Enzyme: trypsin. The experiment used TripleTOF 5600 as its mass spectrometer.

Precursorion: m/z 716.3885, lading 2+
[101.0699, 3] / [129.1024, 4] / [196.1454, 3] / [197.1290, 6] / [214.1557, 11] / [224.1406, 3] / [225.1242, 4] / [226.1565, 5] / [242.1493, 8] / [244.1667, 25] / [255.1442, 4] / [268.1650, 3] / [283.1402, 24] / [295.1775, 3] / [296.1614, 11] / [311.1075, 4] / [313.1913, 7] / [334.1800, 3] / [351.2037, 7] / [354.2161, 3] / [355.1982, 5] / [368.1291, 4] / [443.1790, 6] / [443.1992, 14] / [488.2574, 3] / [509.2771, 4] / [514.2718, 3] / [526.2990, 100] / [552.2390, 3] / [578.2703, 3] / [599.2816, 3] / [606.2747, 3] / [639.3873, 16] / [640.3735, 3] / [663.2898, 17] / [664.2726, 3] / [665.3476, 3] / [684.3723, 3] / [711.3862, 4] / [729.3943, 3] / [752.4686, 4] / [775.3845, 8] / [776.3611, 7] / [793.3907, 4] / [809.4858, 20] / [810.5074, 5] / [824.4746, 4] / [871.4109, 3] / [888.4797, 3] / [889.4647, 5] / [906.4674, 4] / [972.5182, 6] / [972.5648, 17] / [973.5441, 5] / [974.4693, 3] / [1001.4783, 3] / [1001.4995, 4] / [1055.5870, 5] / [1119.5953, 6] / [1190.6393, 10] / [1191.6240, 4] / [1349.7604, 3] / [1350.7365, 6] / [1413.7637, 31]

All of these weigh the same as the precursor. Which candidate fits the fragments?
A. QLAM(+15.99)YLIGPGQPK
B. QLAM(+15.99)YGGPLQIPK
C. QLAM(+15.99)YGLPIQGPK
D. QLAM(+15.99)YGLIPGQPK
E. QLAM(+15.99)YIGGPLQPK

QLAM(+15.99)YGLIPGQPK, choice D. In terms of matched b and y ions, the counts are 9 for A, 8 for B, 10 for C, 12 for D and 9 for E.

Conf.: secure
Labelled peaks:
244.1667: y2 +PK
526.2990: y5 +PGQ
639.3873: y6 +I
752.4686: y7 +L
809.4858: y8 +G
972.5648: y9 +Y
1119.5953: y10 +M(+15.99)
1190.6393: y11 +A
242.1493: b2 +QL
313.1913: b3 +A
793.3907: b7
906.4674: b8 +I
129.1024: y1-H2O
226.1565: y2-H2O
354.2161: y3-H2O
355.1982: y3-NH3
509.2771: y5-NH3
1055.5870: y10-CH4SO
224.1406: b2-H2O
225.1242: b2-NH3
295.1775: b3-H2O
296.1614: b3-NH3
443.1992: b4-NH3
663.2898: b6-NH3
729.3943: b7-CH4SO
775.3845: b7-H2O
776.3611: b7-NH3
888.4797: b8-H2O
889.4647: b8-NH3
101.0699: a1
214.1557: a2
268.1650: internal IPG
283.1402: internal PGQ
311.1075: internal M(+15.99)Y
334.1800: internal YGL
368.1291: internal M(+15.99)YG